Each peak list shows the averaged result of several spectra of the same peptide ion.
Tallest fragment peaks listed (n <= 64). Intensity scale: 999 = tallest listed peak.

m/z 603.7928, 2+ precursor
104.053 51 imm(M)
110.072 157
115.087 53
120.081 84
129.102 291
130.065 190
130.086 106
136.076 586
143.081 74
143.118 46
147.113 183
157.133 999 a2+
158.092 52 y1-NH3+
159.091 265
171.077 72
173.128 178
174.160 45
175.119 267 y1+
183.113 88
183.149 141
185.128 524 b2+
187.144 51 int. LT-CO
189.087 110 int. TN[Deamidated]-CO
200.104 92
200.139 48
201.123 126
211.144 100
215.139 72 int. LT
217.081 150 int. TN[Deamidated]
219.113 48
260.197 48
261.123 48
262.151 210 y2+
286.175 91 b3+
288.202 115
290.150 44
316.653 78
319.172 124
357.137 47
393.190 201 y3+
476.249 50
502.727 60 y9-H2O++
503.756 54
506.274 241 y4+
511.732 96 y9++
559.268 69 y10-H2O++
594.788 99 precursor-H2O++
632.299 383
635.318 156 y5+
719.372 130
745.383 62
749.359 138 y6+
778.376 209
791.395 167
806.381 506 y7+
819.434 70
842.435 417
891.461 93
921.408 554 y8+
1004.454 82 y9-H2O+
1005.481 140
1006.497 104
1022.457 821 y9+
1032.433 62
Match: ALTN[Deamidated]GNELMSR - confident
Monoisotopic mass: 1205.5710 Da
Matched intensity: 51%
Residues whose order the peaks leave open: A1-L2

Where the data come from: The biological source of the sample is Escherichia coli. Note that fragmentation was by HCD.